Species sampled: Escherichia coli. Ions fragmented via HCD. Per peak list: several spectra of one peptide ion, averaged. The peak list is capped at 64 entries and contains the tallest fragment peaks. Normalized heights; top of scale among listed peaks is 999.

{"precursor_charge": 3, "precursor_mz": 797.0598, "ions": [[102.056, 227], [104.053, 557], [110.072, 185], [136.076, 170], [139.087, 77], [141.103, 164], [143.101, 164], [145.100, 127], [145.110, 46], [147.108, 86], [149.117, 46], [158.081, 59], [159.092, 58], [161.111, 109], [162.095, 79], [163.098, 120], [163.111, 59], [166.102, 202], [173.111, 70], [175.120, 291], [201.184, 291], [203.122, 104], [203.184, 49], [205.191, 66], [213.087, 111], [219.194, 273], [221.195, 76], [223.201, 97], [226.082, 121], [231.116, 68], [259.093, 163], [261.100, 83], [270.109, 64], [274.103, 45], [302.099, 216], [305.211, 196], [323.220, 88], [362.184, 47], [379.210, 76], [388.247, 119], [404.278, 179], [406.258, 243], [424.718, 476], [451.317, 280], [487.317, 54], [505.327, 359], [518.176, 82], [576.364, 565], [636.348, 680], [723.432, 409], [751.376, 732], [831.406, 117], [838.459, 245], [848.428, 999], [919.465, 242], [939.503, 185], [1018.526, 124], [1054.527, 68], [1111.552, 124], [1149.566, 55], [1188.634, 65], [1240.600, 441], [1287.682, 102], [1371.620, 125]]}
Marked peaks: 175.120: y1 | 379.210: y3 | 636.348: y6 | 751.376: y7 | 848.428: y8 | 424.718: y8 2+ | 919.465: y9 | 1018.526: y10 | 1149.566: y11 | 406.258: b1 | 505.327: b2 | 576.364: b3 | 723.432: b4 | 838.459: b5 | 939.503: b6 | 1054.527: b7 | 1111.552: b8 | 1240.600: b9 | 1371.620: b10 | 362.184: y3-NH3 | 831.406: y8-NH3 | 487.317: b2-H2O | 203.122: int MV-CO | 213.087: int PN[+0.9840] | 231.116: int MV | 270.109: int PN[+0.9840]G | 274.103: int TN[+0.9840]G | 302.099: int N[+0.9840]GE | 102.056: imm. E | 104.053: imm. M | 305.211: intact tag
Possible peptides:
1) [+304.2054]-TVAFN[+0.9840]TN[+0.9840]GEMVAPN[+0.9840]GSIGFR [very high]
Modifications: an iTRAQ 8-plex tag on the N-terminus, deamidation on N5, deamidation on N7 and deamidation on N14
Elemental formula: C97[13C]7H161N26[15N]O35S
Intensity explained: 68%
Bond coverage: 16 of 19
Taxon: Escherichia coli